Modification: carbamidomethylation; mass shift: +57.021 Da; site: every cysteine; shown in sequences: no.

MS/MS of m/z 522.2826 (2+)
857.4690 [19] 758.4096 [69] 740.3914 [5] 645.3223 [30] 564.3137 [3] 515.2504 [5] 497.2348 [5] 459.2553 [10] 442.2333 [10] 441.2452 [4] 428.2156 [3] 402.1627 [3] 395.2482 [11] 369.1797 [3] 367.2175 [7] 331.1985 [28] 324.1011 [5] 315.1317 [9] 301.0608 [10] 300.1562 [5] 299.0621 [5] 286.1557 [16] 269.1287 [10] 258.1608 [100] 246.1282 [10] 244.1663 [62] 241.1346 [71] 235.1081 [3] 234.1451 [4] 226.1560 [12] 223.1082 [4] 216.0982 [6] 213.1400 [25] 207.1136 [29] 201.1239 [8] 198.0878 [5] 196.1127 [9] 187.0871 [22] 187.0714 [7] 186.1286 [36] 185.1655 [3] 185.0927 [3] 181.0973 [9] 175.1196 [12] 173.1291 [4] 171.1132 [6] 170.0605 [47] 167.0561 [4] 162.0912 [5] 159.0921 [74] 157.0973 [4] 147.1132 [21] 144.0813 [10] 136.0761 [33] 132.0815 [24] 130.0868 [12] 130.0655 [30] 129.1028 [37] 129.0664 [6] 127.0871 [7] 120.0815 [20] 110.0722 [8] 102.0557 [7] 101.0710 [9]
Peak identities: 147.1132: y1 +K, 244.1663: y2 +P, 331.1985: y3 +S, 459.2553: y4 +Q, 645.3223: y6 +GE, 758.4096: y7 +L, 857.4690: y8 +V, 286.1557: b2 +WV, 129.1028: y1-H2O, 130.0868: y1-NH3, 226.1560: y2-H2O, 441.2452: y4-H2O, 442.2333: y4-NH3, 740.3914: y7-H2O, 258.1608: a2, 157.0973: int. SP-CO, 171.1132: int. LG, 185.0927: int. SP, 187.0714: int. GE, 198.0878: int. QS-H2O, 216.0982: int. QS, 300.1562: int. LGE, 315.1317: int. GEQ, 402.1627: int. GEQS, 428.2156: int. LGEQ, 101.0710: Imm-Q, 102.0557: Imm-E, 159.0921: Imm-W
Call: WVLGEQSPK
Estimated confidence: firm, 99%
Lower-ranked matches: n/a
Formula: C48H74N12O14 | Calculated mass: 1042.5447 Da | Precursor error: +5.7 ppm | Explained intensity: 53% | Source protein: Chromosome partition protein Smc (smc, A0A0B7GWL8) | Position in protein: 46-54 | Stretches of unproven order: G4-E5

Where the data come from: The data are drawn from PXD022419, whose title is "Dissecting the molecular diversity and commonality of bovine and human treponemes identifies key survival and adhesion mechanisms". Sample conditions: material: cell pellet. Enzyme used for proteolysis: trypsin. Acquired on Q Exactive.